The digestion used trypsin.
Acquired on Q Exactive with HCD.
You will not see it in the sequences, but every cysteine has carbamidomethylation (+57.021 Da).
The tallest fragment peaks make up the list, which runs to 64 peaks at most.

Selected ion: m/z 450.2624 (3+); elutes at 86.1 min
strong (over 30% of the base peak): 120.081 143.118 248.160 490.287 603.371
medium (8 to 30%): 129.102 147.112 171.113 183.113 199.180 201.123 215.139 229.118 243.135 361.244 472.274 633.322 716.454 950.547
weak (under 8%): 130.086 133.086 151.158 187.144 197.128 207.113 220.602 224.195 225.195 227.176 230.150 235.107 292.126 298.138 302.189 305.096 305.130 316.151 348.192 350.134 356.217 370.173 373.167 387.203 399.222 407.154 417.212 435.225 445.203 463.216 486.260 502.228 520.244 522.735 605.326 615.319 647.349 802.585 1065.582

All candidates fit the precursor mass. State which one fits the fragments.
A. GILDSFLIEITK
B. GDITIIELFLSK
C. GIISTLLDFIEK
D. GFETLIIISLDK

Best fit: A

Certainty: 99%
Peak assignments: 143.12 a2, 603.37 y5, 490.29 y4, 120.08 imm F, 248.16 y2, 171.11 b2, 716.45 y6, 243.14 int(IE), 361.24 y3, 147.11 y1, 229.12 int(LD), 215.14 int(IT), 201.12 int(LD-CO), 472.27 y4-H2O, 199.18 int(IL-CO), 633.32 b6, 950.55 y8, 129.10 y1-H2O, 302.19 y5++, 356.22 int(LIE), 207.11 int(SF-CO), 227.18 int(IL), 316.15 int(LDS), 399.22 b4, 348.19 int(SFL), 230.15 y2-H2O, 235.11 int(SF), 615.32 b6-H2O, 130.09 y1-NH3, 1065.58 y9, 298.14 int(LDS-H2O), 197.13 int(IT-H2O), 350.13 int(DSF), 463.22 int(LDSF), 605.33 a6, 486.26 b5, 187.14 int(IT-CO)